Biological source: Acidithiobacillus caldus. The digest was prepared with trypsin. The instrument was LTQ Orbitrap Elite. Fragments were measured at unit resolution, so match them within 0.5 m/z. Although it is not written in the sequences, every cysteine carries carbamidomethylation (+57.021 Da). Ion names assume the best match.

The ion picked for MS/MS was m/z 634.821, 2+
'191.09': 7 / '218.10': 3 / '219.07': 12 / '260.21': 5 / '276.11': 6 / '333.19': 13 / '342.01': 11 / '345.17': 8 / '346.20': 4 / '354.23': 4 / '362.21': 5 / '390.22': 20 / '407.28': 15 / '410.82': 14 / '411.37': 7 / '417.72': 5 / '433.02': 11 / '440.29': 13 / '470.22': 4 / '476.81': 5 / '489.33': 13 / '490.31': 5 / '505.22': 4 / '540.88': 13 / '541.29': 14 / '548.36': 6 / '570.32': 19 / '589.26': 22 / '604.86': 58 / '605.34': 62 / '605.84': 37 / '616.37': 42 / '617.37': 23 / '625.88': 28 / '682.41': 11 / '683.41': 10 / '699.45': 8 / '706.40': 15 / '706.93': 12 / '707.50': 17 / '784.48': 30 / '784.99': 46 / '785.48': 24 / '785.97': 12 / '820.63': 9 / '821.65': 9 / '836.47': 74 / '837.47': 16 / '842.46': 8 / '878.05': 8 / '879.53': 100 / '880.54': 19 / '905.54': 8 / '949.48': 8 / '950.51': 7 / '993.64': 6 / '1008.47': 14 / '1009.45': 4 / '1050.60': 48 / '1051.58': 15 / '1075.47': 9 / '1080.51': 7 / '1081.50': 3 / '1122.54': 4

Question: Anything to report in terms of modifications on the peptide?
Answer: Nope.

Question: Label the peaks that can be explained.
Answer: y7 (879.53) | y9 (1050.60) | precursor-H2O 2+ (625.88) | b4 (390.22) | y7 13C (880.54) | y4 (570.32) | y3 (407.28) | y9 13C (1051.58) | y7 2+ (440.29) | b2 (219.07) | b7-NH3 (682.41) | y5 (683.41) | b7 (699.45) | a2 (191.09) | a4 (362.21) | b5-NH3 (470.22) | b10 (1122.54)

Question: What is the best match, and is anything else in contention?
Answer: AFGNPVLYMEK 99%

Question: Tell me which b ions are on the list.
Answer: b2, b4, b7 and b10.

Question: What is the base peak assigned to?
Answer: It is y7 at m/z 879.53: the last 7 residues (PVLYMEK), charge 1+.

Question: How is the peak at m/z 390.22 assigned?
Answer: Peak at m/z 390.22, assigned b4: the first 4 residues (AFGN), charge 1+.